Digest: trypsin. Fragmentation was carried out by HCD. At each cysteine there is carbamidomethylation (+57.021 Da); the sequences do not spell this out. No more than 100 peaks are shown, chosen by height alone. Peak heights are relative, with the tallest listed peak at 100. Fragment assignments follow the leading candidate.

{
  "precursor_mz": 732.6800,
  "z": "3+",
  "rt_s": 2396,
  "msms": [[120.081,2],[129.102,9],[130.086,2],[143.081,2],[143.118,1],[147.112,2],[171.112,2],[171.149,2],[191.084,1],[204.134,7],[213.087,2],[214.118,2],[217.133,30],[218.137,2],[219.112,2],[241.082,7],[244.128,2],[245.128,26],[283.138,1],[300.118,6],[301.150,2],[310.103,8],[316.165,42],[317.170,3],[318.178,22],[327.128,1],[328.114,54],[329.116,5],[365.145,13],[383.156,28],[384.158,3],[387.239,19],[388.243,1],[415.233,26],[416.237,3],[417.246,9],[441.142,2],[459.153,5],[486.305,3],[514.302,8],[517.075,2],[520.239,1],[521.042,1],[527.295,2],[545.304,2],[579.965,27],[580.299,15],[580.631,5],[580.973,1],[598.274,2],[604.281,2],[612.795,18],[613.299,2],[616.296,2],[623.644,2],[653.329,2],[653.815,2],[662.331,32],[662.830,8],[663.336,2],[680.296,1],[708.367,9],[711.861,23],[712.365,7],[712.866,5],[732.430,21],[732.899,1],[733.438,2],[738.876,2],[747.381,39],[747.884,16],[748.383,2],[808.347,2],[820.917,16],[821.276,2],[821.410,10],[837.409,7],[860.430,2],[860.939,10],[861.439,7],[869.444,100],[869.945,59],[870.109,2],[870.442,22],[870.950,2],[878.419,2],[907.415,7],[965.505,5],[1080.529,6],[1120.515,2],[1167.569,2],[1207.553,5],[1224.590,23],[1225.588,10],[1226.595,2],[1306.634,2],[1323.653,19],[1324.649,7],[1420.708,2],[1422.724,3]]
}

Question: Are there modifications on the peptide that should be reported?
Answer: Yep: cyclisation to pyroglutamate on the N-terminus.

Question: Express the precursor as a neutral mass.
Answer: Using (m/z − 1.00728) × 3, the mass is 2195.018 Da.

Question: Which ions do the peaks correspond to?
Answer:
869.44  y16 2+
869.95  y16 2+ M+1
328.11  b3
316.17  PFA internal
747.38  y14 2+
662.33  y12 2+
217.13  PF-CO internal
415.23  PFAV internal
245.13  PF internal
1224.59  y11
711.86  y13 2+
318.18  y3
870.44  y16 2+ M+2
1323.65  y12
612.80  y11 2+
820.92  y15 2+
747.88  y14 2+ M+1
860.94  y16-NH3 2+
1225.59  y11 M+1
417.25  y4
129.10  y1-H2O
708.37  y6
310.10  b3-H2O
662.83  y12 2+ M+1
514.30  PFAVV internal
837.41  y7
712.37  y13 2+ M+1
204.13  y2
1324.65  y12 M+1
241.08  b2
861.44  y16-NH3 2+ M+1
300.12  a3
1080.53  y9
459.15  b4
1207.55  y11-NH3
712.87  y13 2+ M+2
965.51  y8
329.12  b3 M+1
317.17  PFA internal M+1
416.24  PFAV internal M+1
1422.72  y13
870.95  y16 2+ M+3
613.30  y11 2+ M+1
171.11  AV internal
214.12  VN internal
441.14  b4-H2O
1167.57  y10
120.08  immonium F
545.30  y5
301.15  y3-NH3
219.11  FA internal
738.88  y14-NH3 2+
213.09  a2
147.11  y1
1226.60  y11 M+2
860.43  y16-H2O 2+
623.64  y17 3+
653.33  y12-H2O 2+
604.28  y11-NH3 2+
1306.63  y12-NH3
663.34  y12 2+ M+2
748.38  y14 2+ M+2
130.09  y1-NH3
218.14  PF-CO internal M+1
244.13  DK internal
653.82  y12-NH3 2+
520.24  EYQV internal
143.12  AV-CO internal

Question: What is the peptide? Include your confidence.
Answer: [Gln->pyro-Glu]-QESMPFAVVGSDKEYQVNGK (confident)